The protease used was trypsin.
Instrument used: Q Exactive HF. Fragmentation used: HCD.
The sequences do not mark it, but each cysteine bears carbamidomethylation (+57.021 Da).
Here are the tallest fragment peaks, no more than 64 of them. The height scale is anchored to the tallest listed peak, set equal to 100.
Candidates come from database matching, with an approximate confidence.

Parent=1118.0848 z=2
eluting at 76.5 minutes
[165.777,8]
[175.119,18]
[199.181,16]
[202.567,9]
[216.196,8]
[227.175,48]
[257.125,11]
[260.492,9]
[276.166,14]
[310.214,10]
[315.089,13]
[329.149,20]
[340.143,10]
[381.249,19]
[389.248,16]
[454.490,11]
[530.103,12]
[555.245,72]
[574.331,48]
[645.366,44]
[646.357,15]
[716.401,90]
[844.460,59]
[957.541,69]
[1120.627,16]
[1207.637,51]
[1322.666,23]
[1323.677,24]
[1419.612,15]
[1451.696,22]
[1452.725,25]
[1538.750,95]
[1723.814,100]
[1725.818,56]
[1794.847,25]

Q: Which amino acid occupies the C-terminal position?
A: The residue is arginine (R).

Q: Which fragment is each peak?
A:
m/z 175.119: y1
m/z 276.166: y2
m/z 389.248: y3
m/z 574.331: y5
m/z 645.366: y6
m/z 716.401: y7
m/z 844.460: y8
m/z 957.541: y9
m/z 1207.637: y11
m/z 1322.666: y12
m/z 1451.696: y13
m/z 1538.750: y14
m/z 1723.814: y16
m/z 1794.847: y17
m/z 227.175: b2
m/z 199.181: a2
m/z 257.125: int AGQ
m/z 1323.677: y12 isotope

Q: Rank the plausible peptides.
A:
- LLLTAGQSEDSYLQAANALTR (confidence 99%)